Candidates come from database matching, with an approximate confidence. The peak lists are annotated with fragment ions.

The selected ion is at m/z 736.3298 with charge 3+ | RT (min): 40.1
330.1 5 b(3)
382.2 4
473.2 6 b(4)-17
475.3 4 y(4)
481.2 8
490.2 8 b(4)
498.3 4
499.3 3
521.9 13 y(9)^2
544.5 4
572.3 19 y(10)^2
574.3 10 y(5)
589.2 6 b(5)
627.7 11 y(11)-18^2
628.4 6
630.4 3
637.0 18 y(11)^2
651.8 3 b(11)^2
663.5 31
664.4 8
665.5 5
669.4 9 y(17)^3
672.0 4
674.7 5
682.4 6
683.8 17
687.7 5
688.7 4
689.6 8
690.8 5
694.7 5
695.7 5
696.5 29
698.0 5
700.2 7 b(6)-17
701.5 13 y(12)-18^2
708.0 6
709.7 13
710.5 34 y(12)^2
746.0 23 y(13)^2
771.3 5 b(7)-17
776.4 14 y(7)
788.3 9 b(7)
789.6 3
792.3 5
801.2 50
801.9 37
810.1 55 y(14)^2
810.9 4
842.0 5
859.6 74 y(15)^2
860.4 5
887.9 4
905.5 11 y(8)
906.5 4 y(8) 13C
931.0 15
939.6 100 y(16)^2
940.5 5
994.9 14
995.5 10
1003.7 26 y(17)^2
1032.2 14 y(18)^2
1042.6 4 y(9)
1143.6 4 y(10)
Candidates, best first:
1. [Carbamidomethyl]-SGQC[Carbamidomethyl]VQAFETHESDVNSVR (0.75)

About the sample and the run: Species in the dataset: Mus musculus and Rattus norvegicus. Recorded for this sample: material: brain membrane fraction; treatment: affinity purification with anti-GBRG2; method: Orbitrap Elite, CID top10. The digest was prepared with trypsin. For these spectra the fragmentation method was CID. Fragment masses are of low resolution, good to about 0.5 m/z.